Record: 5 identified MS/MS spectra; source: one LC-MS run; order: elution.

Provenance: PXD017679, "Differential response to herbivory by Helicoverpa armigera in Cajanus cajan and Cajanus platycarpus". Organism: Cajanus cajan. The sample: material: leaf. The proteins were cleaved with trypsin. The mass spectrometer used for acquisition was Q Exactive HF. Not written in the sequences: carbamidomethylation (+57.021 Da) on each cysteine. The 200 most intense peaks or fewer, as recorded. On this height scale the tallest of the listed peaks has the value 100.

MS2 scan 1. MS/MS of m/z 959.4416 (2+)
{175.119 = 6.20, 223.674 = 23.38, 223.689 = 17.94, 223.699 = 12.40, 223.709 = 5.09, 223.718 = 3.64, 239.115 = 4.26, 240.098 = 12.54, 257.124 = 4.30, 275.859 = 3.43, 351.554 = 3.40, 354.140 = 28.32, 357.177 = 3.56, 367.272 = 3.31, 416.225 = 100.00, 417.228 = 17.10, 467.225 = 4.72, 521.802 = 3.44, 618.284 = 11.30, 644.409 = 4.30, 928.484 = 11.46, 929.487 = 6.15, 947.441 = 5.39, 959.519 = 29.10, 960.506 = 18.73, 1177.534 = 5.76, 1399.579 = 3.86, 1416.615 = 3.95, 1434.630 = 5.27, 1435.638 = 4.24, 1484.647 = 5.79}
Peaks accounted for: 175.119 y1+, 416.225 y4+, 618.284 y6+, 947.441 y9+, 1177.534 y11+, 1434.630 y13+, 257.124 b2+, 1416.615 y13-H2O+, 239.115 b2-H2O+, 240.098 b2-NH3+, 354.140 b3-NH3+, 467.225 b4-NH3+, 1484.647 b13-H2O+, 357.177 int NLE, 417.228 y4+ iso1, 1435.638 y13+ iso1
Putative peptide: QQNLEQTETIDSDPGSR
Match confidence: 0.90
Theoretical neutral mass: 1916.8712 Da | From protein: Mediator of RNA polymerase II transcription subunit 25 (KK1_030525, A0A151RZ52) | Protein positions: 149-165 | Neutral mass: 1916.869 Da

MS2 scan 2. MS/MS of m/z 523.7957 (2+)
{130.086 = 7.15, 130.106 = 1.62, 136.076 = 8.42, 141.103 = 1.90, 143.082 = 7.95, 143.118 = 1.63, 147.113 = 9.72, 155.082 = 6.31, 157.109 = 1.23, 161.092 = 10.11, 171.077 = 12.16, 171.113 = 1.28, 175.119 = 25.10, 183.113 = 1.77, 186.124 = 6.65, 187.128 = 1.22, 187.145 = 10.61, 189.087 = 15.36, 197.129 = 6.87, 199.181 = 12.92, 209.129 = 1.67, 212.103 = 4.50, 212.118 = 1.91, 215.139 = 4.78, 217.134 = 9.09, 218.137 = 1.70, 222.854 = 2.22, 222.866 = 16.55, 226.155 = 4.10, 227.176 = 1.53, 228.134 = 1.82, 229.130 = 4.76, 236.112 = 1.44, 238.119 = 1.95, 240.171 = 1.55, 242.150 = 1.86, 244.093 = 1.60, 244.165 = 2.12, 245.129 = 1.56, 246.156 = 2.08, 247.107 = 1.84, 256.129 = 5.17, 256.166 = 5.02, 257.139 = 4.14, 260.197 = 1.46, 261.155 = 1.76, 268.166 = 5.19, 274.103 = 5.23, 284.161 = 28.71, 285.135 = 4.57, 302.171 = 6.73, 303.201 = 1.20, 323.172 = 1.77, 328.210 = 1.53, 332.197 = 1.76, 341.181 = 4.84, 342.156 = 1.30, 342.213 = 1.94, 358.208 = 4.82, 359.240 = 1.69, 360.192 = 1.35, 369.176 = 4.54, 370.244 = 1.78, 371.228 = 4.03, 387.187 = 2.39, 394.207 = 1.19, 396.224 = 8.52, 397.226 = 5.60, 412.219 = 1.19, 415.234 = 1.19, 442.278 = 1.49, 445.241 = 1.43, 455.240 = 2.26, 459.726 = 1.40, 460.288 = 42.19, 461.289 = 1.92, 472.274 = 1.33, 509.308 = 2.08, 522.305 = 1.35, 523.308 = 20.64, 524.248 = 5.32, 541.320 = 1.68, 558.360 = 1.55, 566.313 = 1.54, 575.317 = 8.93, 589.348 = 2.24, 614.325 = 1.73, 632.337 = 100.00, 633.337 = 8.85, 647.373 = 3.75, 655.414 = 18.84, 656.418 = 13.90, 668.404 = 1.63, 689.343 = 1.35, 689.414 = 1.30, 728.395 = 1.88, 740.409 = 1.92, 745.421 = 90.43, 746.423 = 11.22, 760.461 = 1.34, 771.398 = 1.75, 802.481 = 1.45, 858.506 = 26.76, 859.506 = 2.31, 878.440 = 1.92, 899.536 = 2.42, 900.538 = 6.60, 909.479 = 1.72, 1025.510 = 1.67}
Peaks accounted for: 175.119 y1+, 246.156 y2+, 359.240 y3+, 460.288 y4+, 575.317 y5+, 632.337 y6+, 745.421 y7+, 858.506 y8+, 189.087 b2+, 302.171 b3+, 472.274 b5+, 157.109 y1-H2O+, 229.130 y2-NH3+, 342.213 y3-NH3+, 442.278 y4-H2O+, 614.325 y6-H2O+, 728.395 y7-NH3+, 171.077 b2-H2O+, 284.161 b3-H2O+, 161.092 a2+, 143.118 int IG-CO, 171.113 int IG, 187.145 int TI-CO, 197.129 int TI-H2O, 199.181 int II-CO, 215.139 int TI, 227.176 int II, 274.103 int GDT, 387.187 int IGDT, 461.289 y4+ iso1, 633.337 y6+ iso1, 746.423 y7+ iso1, 859.506 y8+ iso1
Putative peptide: STIIGDTIAR
Match confidence: 0.99
Theoretical neutral mass: 1045.5768 Da | From protein: arginine--tRNA ligase (KK1_015874, A0A151T2W0) | Protein positions: 182-191 | Neutral mass: 1045.577 Da
Probably co-isolated: HFGLFSPNK (2+, m/z 523.77): 147.113 y1+, 261.155 y2+, 285.135 b2+, 342.156 b3+, 358.208 y3+, 445.241 y4+, 455.240 b4+, 689.343 b6+, 909.479 y8+

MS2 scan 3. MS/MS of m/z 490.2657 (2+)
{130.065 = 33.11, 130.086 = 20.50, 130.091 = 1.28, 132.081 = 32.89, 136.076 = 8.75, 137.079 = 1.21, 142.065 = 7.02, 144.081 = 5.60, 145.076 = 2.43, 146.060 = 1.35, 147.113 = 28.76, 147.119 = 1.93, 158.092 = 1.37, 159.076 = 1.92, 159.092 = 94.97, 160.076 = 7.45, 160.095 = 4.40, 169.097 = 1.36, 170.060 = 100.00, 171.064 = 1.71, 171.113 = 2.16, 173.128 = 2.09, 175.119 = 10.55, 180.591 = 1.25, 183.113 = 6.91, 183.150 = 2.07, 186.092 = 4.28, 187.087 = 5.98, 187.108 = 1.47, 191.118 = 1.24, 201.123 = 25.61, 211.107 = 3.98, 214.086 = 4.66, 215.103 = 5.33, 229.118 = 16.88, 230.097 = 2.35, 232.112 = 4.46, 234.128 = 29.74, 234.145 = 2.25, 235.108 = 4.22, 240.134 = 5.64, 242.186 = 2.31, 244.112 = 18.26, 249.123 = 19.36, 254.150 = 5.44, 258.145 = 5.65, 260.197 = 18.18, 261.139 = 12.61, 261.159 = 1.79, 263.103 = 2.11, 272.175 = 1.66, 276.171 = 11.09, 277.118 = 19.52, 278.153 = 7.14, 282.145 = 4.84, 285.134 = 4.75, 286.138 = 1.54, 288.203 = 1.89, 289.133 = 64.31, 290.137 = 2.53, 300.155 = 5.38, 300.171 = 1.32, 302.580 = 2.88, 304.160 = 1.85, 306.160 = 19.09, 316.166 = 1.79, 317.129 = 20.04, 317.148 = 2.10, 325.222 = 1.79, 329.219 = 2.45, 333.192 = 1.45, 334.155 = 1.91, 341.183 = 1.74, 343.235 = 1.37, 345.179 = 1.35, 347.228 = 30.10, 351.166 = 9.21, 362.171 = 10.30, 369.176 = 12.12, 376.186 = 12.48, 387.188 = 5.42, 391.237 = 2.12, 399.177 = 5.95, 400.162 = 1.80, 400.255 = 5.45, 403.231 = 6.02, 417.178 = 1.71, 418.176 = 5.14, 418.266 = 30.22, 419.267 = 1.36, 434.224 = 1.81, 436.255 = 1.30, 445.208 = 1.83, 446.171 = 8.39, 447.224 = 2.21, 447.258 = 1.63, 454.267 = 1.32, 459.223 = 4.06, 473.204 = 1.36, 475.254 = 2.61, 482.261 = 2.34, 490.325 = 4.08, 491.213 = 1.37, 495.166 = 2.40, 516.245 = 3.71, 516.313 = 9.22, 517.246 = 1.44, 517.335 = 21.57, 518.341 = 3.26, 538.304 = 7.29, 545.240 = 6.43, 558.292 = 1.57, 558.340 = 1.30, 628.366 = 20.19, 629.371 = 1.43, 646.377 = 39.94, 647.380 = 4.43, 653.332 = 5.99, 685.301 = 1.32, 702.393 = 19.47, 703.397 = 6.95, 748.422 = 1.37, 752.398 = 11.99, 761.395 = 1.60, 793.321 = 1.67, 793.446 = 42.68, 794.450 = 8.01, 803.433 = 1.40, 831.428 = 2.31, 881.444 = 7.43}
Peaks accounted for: 147.113 y1+, 260.197 y2+, 347.228 y3+, 418.266 y4+, 517.335 y5+, 646.377 y6+, 793.446 y7+, 334.155 b2+, 130.086 y1-NH3+, 242.186 y2-H2O+, 329.219 y3-H2O+, 400.255 y4-H2O+, 201.123 y4-NH3++, 628.366 y6-H2O+, 306.160 a2+, 240.134 int VAS-H2O, 258.145 int VAS, 282.145 int EVA-H2O, 300.155 int EVA, 376.186 int FEV, 387.188 int EVAS, 447.224 int FEVA, 159.092 Imm-W, 160.095 Imm-W iso1, 419.267 y4+ iso1, 518.341 y5+ iso1, 629.371 y6-H2O+ iso1, 647.380 y6+ iso1, 794.450 y7+ iso1
Putative peptide: WFEVASLK
Match confidence: 0.99
Theoretical neutral mass: 978.5175 Da | From protein: Apolipoprotein D (KK1_006004, A0A151U267) | Protein positions: 122-129 | Neutral mass: 978.517 Da

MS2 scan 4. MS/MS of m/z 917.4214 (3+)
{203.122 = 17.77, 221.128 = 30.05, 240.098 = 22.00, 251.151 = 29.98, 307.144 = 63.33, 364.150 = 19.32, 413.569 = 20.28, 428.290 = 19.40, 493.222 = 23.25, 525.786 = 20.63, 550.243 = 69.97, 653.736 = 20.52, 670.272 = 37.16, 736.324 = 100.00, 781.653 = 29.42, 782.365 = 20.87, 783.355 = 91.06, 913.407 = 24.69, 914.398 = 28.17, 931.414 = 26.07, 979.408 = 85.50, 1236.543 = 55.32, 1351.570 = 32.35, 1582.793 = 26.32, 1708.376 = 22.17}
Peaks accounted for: 307.144 y2+, 493.222 y3+, 550.243 y4+, 736.324 y5+, 979.408 y7+, 1236.543 y10+, 1351.570 y11+, 931.414 b8+, 670.272 b6-NH3+, 782.365 b7-H2O+, 783.355 b7-NH3+, 913.407 b8-H2O+, 914.398 b8-NH3+
Putative peptide: QTDIDNLMVQQLDGTVNEWGWCK
Match confidence: 0.90
Theoretical neutral mass: 2749.2476 Da | From protein: phosphopyruvate hydratase (KK1_010181, A0A151TV65) | Protein positions: 86-108 | Neutral mass: 2749.242 Da

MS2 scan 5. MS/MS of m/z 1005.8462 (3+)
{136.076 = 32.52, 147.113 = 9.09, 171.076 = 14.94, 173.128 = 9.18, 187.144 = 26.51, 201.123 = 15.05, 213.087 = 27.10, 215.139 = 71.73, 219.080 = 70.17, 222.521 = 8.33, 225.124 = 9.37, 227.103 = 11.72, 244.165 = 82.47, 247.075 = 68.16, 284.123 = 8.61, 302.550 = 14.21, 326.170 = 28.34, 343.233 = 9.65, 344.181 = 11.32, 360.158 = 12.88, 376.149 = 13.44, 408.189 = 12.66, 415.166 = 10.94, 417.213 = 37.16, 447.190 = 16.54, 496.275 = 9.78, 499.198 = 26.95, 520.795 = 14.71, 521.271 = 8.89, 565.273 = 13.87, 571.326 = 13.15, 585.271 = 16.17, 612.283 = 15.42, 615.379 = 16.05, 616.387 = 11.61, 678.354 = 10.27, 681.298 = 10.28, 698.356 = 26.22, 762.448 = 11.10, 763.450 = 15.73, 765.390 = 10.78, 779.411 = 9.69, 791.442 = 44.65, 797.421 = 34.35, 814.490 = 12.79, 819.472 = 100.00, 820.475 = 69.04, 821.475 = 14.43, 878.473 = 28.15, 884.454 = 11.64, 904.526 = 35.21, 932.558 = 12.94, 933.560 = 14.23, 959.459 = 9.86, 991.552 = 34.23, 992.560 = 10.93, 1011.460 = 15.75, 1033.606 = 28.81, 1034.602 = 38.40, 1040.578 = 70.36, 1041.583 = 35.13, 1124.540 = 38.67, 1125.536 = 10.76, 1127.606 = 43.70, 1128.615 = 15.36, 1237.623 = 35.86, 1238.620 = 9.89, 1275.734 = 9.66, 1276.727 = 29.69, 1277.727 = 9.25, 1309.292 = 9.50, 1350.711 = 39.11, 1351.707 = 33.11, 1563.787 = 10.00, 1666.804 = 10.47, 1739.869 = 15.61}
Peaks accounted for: 147.113 y1+, 244.165 y2+, 343.233 y3+, 814.490 y8+, 1040.578 y10+, 520.795 y10++, 1127.606 y11+, 247.075 b2+, 360.158 b3+, 447.190 b4+, 1011.460 b10+, 1124.540 b11+, 1237.623 b12+, 1350.711 b13+, 219.080 a2+, 284.123 int PEG, 326.170 int LPD, 376.149 int PDY, 415.166 int PEGM, 565.273 int PSSGVH, 585.271 int PEGMGL, 136.076 Imm-Y, 1041.583 y10+ iso1, 1125.536 b11+ iso1, 1128.615 y11+ iso1, 1238.620 b12+ iso1, 1351.707 b13+ iso1
Putative peptide: DMISPSSGVHIILPDYYSPEGMGLIVPK
Match confidence: 0.90
Theoretical neutral mass: 3014.5133 Da | From protein: Glycerol-3-phosphate dehydrogenase (KK1_029330, A0A151S2C5) | Protein positions: 311-338 | Neutral mass: 3014.517 Da